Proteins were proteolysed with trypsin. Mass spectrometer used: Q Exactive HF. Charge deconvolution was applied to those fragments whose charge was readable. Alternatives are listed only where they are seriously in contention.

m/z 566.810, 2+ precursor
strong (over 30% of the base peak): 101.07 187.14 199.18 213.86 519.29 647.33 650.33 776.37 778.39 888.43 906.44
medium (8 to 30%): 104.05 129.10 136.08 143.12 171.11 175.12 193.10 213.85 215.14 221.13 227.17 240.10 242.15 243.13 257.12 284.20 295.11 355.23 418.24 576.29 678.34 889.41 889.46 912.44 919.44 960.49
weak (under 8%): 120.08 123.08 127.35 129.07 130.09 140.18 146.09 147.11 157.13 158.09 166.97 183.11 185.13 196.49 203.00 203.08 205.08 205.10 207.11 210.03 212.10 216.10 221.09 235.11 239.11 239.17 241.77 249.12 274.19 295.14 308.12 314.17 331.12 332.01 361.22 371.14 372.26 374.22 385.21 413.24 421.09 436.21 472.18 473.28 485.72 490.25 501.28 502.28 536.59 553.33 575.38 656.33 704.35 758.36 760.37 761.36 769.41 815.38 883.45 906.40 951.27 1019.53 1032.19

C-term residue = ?
That is arginine (R).

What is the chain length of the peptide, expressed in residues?
Residue count: 10.

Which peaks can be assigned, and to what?
101.07 is Q immonium, 104.05 is M immonium, 158.09 is y1-NH3, 175.12 is y1, 199.18 is a2, 227.17 is b2, 242.15 is int(IQ), 257.12 is int(QQ), 274.19 is y2, 355.23 is b3, 361.22 is y3, 418.24 is y4, 501.28 is y5-H2O, 519.29 is y5, 650.33 is y6, 760.37 is y7-H2O, 761.36 is y7-NH3, 778.39 is y7, 888.43 is y8-H2O, 889.41 is y8-NH3, 906.44 is y8, 1019.53 is y9

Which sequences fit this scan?
LIQQMTGSVR, probability 99%

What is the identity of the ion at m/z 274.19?
m/z 274.19 is labelled y2, which refers to the last 2 residues (VR), charge 1+.

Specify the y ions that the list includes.
y1, y2, y3, y4, y5, y6, y7, y8 and y9.

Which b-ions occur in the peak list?
b2 and b3.

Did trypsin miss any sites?
Count: 0.